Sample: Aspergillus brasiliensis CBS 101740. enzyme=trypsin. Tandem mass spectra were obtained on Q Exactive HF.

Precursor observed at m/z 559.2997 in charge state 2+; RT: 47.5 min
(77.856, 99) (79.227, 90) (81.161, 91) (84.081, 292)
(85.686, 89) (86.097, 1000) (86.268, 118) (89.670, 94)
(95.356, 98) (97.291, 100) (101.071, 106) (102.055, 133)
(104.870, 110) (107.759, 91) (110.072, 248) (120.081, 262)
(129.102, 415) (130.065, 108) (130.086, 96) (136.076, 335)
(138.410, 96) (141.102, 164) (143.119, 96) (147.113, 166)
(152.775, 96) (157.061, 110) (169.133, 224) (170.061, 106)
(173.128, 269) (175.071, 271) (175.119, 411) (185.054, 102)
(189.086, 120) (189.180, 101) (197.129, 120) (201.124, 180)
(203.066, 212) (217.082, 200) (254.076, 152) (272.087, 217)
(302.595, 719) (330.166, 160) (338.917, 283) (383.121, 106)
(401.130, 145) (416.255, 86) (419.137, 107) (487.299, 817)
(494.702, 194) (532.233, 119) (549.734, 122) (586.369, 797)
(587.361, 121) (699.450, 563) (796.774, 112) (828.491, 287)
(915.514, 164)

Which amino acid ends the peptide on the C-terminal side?
Arginine [R].

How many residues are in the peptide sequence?
10 residues long.

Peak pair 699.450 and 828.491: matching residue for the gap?
The spacing of 129.041 matches glutamate (E), whose residue mass is 129.043.

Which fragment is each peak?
[(86.097, "imm L/I"), (101.071, "imm Q"), (102.055, "imm E"), (175.071, "a2"), (175.119, "y1"), (185.054, "b2-H2O"), (189.086, "internal SE-CO"), (203.066, "b2"), (217.082, "internal SE"), (272.087, "b3-H2O"), (330.166, "internal SEL"), (401.130, "b4-H2O"), (416.255, "y3"), (419.137, "b4"), (487.299, "y4"), (532.233, "b5"), (586.369, "y5"), (699.450, "y6"), (828.491, "y7"), (915.514, "y8")]

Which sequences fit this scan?
1. DSSELVAQLR [0.90]

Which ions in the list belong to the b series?
b2, b4 and b5.

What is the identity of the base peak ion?
m/z 86.097 is assigned as imm L/I, that is, the immonium ion of leucine or isoleucine.

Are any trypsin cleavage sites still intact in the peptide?
No missed cleavages.

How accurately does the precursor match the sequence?
We calculate m/z 559.2960, so the error is +6.6 ppm.